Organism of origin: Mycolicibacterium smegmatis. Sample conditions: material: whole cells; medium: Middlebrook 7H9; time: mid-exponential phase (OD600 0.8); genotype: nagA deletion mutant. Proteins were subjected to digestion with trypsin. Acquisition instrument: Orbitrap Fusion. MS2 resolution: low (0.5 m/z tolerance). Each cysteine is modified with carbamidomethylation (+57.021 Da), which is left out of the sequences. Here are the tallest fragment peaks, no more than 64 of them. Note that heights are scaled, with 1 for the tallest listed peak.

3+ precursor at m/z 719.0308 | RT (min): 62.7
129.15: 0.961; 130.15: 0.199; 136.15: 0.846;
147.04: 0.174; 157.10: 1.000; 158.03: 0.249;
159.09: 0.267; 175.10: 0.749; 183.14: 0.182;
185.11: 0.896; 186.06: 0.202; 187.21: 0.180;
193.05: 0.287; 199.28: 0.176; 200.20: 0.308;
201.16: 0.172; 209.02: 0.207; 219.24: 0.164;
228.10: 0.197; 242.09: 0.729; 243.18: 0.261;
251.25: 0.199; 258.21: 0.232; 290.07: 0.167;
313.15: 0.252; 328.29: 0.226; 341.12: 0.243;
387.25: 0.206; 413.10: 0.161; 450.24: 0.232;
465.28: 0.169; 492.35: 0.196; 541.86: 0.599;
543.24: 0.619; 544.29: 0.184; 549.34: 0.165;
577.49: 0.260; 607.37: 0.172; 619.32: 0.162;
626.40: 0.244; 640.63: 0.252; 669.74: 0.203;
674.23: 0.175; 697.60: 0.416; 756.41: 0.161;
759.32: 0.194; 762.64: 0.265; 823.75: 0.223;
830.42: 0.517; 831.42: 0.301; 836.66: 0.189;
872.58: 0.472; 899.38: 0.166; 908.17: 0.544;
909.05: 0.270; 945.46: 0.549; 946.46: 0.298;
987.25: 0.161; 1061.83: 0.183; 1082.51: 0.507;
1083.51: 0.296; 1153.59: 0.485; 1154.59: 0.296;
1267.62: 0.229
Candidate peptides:
* LAGVAGYEGALAHDASEPSLAR (99%)
Modifications: none; Molecular formula: C93H147N27O32; Precursor error: +0.0 ppm; Bonds covered: 14 of 21; Precursor neutral mass: 2154.071 Da; Order not fixed by the main ion series: L1-A2, G6-Y7, A10-L11, S16-E17, P18-A21
Fragment annotation:
136.15	Y immonium
157.10	a_2 or y_1-H2O
175.10	y_1
185.11	b_2
228.10	y_2-H2O
242.09	b_3
341.12	b_4 or y_3-H2O
541.86	y_10²⁺
543.24	y_5
544.29	y_5+i
577.49	y_11²⁺
669.74	y_13²⁺
697.60	y_14²⁺
759.32	y_7
762.64	y_15²⁺
830.42	y_8
831.42	y_8+i
872.58	y_17²⁺
908.17	y_18²⁺
945.46	y_9
946.46	y_9+i
1082.51	y_10
1083.51	y_10+i
1153.59	y_11
1154.59	y_11+i